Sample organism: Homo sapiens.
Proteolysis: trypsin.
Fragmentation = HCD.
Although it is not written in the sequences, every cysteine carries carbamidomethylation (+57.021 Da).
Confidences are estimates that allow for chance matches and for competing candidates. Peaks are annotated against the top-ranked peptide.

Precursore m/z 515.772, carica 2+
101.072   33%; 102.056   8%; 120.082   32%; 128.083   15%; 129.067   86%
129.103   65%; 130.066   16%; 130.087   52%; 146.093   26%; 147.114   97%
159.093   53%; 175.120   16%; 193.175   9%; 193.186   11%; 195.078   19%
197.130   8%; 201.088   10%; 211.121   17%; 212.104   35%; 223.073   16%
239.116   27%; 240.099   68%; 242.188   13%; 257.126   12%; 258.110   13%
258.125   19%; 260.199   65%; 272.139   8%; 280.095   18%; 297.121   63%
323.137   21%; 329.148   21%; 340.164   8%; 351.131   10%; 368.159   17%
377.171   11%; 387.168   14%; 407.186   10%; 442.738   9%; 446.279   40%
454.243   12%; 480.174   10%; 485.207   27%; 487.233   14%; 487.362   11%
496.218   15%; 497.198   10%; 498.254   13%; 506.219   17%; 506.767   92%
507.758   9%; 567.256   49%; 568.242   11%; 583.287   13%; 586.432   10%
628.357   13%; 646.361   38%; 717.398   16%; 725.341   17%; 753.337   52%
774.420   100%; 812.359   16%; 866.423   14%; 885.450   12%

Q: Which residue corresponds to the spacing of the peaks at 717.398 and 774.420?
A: The gap equals 57.022 and corresponds to glycine (G), which has a residue mass of 57.021.

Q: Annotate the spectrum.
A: y1 +K (147.114); y2 +L (260.199); y3 +W (446.279); y5 +EA (646.361); y6 +A (717.398); y7 +G (774.420); b2 +QQ (257.126); y1-H2O (129.103); y1-NH3 (130.087); y2-H2O (242.188); y8-NH3 (885.450); y8-H2O^2 (442.738); b2-H2O (239.116); b2-NH3 (240.099); b3-NH3 (297.121); b4-NH3 (368.159); b5-H2O (496.218); b5-NH3 (497.198); b6-H2O (567.256); b6-NH3 (568.242); b7-H2O (753.337); b8-H2O (866.423); a1 (101.072); parent-H2O^2 (506.767); int. GA (129.067); int. AE (201.088); int. GAE (258.110); int. AW (258.125); int. GAEA (329.148); int. EAW (387.168); immonium E (102.056); immonium W (159.093)

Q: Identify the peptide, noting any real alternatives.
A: QQGAEAWLK
Reliability: 99%

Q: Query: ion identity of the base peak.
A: m/z 774.420 is assigned as y7, that is, the last 7 residues (GAEAWLK), charge 1+.

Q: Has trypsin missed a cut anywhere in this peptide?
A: No, none.